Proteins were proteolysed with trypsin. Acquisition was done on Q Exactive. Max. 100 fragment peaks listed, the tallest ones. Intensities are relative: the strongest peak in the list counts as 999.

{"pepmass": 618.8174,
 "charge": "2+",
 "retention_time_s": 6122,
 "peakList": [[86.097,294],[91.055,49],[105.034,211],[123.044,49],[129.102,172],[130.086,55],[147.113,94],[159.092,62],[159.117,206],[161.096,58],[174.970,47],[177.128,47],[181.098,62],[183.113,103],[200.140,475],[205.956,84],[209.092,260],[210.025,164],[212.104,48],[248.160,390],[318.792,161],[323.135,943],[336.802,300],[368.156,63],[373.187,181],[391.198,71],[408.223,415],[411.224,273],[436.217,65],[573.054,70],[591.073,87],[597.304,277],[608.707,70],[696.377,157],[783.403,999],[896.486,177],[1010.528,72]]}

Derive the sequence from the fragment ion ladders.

At charge 2+, a precursor m/z of 618.8174 gives a neutral mass of 1235.620 Da.

With water plus a proton (19.018) as the starting point, the y ladder from the C-terminus reads:
y1 147.113: +128.095 = K
y2 248.160: +101.047 = T
y3 411.224: +163.064 = Y
y4 597.304: +186.080 = W
y5 696.377: +99.073 = V
y6 783.403: +87.026 = S
y7 896.486: +113.083 = L/I
y8 1010.528: +114.042 = N
What remains between the final y ion and the whole peptide (MH+)? 226.10 = perhaps E + P (order unknown)

Partial sequence: <226.10>NLSVWYTK. L stands for leucine or isoleucine, which have the same mass.

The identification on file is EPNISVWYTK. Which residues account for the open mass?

226.10 = EP (calculated 226.095)
Total: 1235.619 Da calculated, 1235.620 Da from the precursor.

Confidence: very strong, 99%
Explained peaks: 147.11 y1 | 248.16 y2 | 411.22 y3 | 597.30 y4 | 696.38 y5 | 783.40 y6 | 896.49 y7 | 1010.53 y8 | 129.10 y1-H2O | 130.09 y1-NH3 | 209.09 b2-H2O | 323.14 b3-H2O | 436.22 b4-H2O | 212.10 PN internal | 373.19 SVW internal | 86.10 Imm-L/I | 159.09 Imm-W